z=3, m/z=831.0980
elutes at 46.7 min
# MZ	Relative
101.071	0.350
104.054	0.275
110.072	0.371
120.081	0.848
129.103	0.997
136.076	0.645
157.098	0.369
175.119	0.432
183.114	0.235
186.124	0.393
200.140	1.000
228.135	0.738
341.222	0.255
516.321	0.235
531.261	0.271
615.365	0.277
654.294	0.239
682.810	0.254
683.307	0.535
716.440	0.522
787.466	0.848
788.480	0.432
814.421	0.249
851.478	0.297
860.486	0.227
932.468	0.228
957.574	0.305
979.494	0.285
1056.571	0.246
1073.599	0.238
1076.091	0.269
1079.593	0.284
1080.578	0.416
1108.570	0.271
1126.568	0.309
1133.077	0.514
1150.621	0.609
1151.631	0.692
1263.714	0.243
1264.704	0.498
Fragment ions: 104.05 is imm. M | 110.07 is imm. H | 120.08 is imm. F | 129.10 is a2 | 157.10 is b2 | 175.12 is y1 | 200.14 is a3 | 228.14 is b3 | 516.32 is y4 | 716.44 is y6 | 787.47 is y7 | 957.57 is y9 | 979.49 is b20-18^2+
Likeliest peptide: VGAPPLPHFGADEMDGLASLVLER (high, 90%)
Chemical formula: C111H175N29O34S | Theoretical neutral mass: 2490.2577 Da | Error: +5.8 ppm | Explained intensity: 43% | Cleavages seen: 7 of 23 | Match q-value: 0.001 | Protein's organism: Nitratidesulfovibrio vulgaris

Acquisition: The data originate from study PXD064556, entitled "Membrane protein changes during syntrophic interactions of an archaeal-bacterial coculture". Species listed for the study: Nitratidesulfovibrio vulgaris str. Hildenborough and Methanococcus maripaludis S2. Digest: trypsin. Fragment spectra were generated by HCD and measured on Orbitrap Exploris 480.